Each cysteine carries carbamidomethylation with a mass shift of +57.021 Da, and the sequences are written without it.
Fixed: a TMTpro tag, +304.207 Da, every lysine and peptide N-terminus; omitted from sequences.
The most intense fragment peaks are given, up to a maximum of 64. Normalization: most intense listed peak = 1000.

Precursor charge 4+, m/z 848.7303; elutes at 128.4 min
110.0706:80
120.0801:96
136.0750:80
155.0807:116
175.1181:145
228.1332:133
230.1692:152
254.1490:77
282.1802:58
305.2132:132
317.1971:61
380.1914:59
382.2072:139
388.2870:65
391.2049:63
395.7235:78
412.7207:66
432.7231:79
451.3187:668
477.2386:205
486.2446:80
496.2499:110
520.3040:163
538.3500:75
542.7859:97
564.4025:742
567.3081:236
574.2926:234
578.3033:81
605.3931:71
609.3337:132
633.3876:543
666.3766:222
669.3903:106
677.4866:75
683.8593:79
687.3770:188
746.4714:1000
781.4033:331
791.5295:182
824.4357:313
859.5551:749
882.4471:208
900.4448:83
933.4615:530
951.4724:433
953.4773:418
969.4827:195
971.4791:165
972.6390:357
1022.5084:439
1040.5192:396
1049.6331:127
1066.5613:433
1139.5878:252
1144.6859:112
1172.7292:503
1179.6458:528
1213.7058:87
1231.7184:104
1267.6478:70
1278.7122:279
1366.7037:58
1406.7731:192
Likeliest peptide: TNIILLGDSIGDLTM[+15.9949]ADGVPGVQNILK (0.99)
Share of listed intensity explained: 41%
Backbone bonds with an ion: 12 of 26
Stretches of unproven order: T1-N2, G7-D8, I10-V19, P20-Q23
Peak assignments:
y1	451.3187
y2	564.4025
y3	677.4866
y4	791.5295
y8	1172.7292
b2	520.3040
b3	633.3876
b4	746.4714
b5	859.5551
b6	972.6390
b8	1144.6859
b9	1231.7184
b9-H2O	1213.7058
a3	605.3931
int GVP	254.1490
int PGVQ	382.2072
int PGVQN	496.2499
int PGVQNI	609.3337
cleaved tag	305.2132

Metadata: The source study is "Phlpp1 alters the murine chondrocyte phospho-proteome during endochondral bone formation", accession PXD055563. Source organism: Mus musculus. Sample conditions: material: chondrocytes; extract: total protein (unenriched); fraction: 11. Protein digestion was performed with trypsin. Run on Orbitrap Fusion Lumos.